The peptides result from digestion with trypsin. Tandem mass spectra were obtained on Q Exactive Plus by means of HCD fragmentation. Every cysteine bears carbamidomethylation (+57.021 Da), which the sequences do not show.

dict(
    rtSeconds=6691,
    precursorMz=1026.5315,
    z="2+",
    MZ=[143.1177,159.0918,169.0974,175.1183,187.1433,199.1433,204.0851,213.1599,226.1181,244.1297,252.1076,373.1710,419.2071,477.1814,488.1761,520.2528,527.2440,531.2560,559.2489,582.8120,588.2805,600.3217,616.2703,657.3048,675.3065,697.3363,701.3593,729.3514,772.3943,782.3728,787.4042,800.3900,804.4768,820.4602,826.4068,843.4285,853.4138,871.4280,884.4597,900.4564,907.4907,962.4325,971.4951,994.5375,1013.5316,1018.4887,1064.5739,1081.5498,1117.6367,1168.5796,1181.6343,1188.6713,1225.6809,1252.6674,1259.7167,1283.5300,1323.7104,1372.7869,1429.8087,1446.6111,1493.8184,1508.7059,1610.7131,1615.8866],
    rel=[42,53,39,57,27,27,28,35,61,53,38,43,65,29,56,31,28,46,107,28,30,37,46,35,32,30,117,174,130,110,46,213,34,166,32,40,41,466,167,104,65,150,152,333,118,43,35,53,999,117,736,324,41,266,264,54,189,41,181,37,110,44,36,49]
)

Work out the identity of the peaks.
175.1183 -> y(1) | 419.2071 -> y(3) | 520.2528 -> y(4) | 787.4042 -> y(7) | 884.4597 -> y(8) | 971.4951 -> y(9) | 1181.6343 -> y(11) | 1252.6674 -> y(12) | 1323.7104 -> y(13) | 1493.8184 -> y(15) | 244.1297 -> b(2) | 373.1710 -> b(3) | 559.2489 -> b(4) | 616.2703 -> b(5) | 729.3514 -> b(6) | 800.3900 -> b(7) | 871.4280 -> b(8) | 1081.5498 -> b(10) | 1168.5796 -> b(11) | 820.4602 -> y(8)-CH4SO | 907.4907 -> y(9)-CH4SO | 1117.6367 -> y(11)-CH4SO | 582.8120 -> y(11)-NH3++ | 1188.6713 -> y(12)-CH4SO | 1372.7869 -> y(14)-CH4SO | 1429.8087 -> y(15)-CH4SO | 1615.8866 -> y(16)-CH4SO | 226.1181 -> b(2)-H2O | 782.3728 -> b(7)-H2O | 853.4138 -> b(8)-H2O | 701.3593 -> b(14)-H2O++ | 531.2560 -> a(4) | 772.3943 -> a(7) | 843.4285 -> a(8) | 169.0974 -> internal-AP | 488.1761 -> internal-DEWG | 159.0918 -> imm(W)

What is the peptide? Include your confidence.
KDEWGLAAPISPGPLTPM[Oxidation]R
Conf.: confident, 99%
Other possibilities: none